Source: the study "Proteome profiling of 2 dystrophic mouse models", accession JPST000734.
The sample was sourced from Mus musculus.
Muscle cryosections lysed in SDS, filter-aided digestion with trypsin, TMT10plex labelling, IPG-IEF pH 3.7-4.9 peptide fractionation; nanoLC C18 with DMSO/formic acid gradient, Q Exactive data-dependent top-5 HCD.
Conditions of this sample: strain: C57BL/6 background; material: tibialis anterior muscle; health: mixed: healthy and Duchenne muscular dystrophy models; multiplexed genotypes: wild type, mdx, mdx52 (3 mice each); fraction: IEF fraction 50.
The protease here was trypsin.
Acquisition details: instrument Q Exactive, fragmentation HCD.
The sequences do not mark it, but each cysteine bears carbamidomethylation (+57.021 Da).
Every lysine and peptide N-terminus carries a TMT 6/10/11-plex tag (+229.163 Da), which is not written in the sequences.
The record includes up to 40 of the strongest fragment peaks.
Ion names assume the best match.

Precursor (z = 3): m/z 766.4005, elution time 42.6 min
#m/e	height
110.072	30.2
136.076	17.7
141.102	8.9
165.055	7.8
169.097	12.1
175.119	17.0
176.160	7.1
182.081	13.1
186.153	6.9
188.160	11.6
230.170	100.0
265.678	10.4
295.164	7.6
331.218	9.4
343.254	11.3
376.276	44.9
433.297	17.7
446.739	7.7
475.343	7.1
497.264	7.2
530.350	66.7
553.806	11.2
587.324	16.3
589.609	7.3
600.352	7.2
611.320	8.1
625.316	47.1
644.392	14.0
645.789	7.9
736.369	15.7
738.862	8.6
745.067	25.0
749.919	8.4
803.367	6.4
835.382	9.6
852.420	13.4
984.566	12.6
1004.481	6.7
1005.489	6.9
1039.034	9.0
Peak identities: 376.276 (y1 +K) | 433.297 (y2 +G) | 530.350 (y3 +P) | 265.678 (y3^2) | 644.392 (y4 +N) | 331.218 (b1 +T) | 736.369 (b4 +E(+14.02)FD) | 446.739 (b5^2 +R) | 625.316 (b8^2 +EID) | 984.566 (y8-64) | 1004.481 (b6-17) | 745.067 (parent-64^3) | 230.170 (cleaved tag) | 1005.489 (b6-17 isotope)
Best hit: TE(+14.02)FDREIDM(+15.99)GSLNPGK
Estimated confidence: 70%
Lower-ranked matches: TEFD(+14.02)REIDM(+15.99)GSLNPGK (confidence 15%)
Source protein: Hexokinase-2 (Hk2, O08528)
Residues: 275-290
Organism: Mus musculus
Neutral mass: 2296.180 Da